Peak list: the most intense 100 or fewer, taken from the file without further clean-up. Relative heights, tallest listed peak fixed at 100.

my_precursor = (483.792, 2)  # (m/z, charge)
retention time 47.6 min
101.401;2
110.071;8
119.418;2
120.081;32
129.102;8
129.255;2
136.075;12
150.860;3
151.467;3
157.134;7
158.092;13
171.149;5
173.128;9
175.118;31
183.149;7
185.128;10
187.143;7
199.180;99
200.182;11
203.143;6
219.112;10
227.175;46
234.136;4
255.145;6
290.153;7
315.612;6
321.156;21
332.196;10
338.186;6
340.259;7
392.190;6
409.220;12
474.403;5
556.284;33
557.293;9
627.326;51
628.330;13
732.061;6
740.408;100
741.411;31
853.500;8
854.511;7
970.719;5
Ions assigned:
  740.408 y6
  199.180 a2
  627.326 y5
  227.175 b2
  556.284 y4
  120.081 imm. F
  741.411 y6 iso1
  175.118 y1
  321.156 y2-NH3
  628.330 y5 iso1
  158.092 y1-NH3
  136.075 imm. Y
  409.220 y3
  200.182 a2 iso1
  185.128 internal-LA
  332.196 internal-LAF
  219.112 internal-AF
  853.500 y7
  340.259 b3
  157.134 internal-LA-CO
  854.511 y7 iso1
  392.190 y3-NH3
  338.186 y2
Ranked matches:
1) LILAFAYR (prob. 0.99)
Intensity explained: 84%
Bond coverage: 7 of 7
Residues the ladder does not order: none

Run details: Recorded for this sample: run type: standard. Fragmented using HCD. Sample: chemically synthesised peptides.